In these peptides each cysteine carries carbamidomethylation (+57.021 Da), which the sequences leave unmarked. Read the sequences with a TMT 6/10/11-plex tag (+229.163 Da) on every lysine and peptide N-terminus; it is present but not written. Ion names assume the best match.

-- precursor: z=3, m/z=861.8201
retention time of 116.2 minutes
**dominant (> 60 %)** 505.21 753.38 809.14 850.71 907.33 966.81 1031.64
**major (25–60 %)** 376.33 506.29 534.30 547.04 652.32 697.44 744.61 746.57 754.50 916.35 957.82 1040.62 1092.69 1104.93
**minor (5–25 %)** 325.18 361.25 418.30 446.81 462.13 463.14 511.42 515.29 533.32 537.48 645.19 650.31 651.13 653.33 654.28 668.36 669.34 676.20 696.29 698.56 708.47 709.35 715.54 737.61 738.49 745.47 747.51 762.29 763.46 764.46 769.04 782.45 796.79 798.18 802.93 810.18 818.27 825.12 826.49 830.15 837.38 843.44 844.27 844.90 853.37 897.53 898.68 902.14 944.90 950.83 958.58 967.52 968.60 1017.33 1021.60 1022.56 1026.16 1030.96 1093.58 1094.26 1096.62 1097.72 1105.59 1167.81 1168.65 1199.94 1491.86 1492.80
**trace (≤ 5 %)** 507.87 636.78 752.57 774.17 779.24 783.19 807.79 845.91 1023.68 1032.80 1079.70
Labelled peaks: 376.33 is y1, 505.21 is y2, 652.32 is y3, 753.38 is y4, 967.52 is y6, 1096.62 is y7, 1491.86 is y11, 746.57 is y11++, 650.31 is b4, 763.46 is b5, 446.81 is b6++, 1021.60 is b7, 511.42 is b7++, 1092.69 is b8, 547.04 is b8++, 645.19 is b10++, 709.35 is b11++, 744.61 is b12++, 809.14 is b13++, 916.35 is b15++, 966.81 is b16++, 1104.93 is b18++, 737.61 is y11-H2O++, 902.14 is y14-H2O++, 506.29 is y2 iso1, 653.33 is y3 iso1, 754.50 is y4 iso1, 968.60 is y6 iso1, 1093.58 is b8 iso1
Candidate peptides:
* AHVILEEAPVQAETITFEK (prob. 99%)
Elemental formula: C112[13C]8H193N25[15N]2O35
Precursor mass error: +0.9 ppm
Intensity explained: 47%
Bond coverage: 13 of 18
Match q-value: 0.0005
Peptide ends: one end was not made by the enzyme
Order taken from the database: A1-I4, P9-V10, T14-I15

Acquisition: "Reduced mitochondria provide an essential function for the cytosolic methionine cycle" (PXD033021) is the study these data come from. This sample is of Paratrimastix pyriformis origin. Sample conditions: material: cells; tmt channels: differential centrifugation subcellular fractions (LOPIT). Proteins were subjected to digestion with trypsin. Spectra were recorded on Orbitrap Fusion using CID fragmentation. MS2 resolution: low (0.5 m/z tolerance).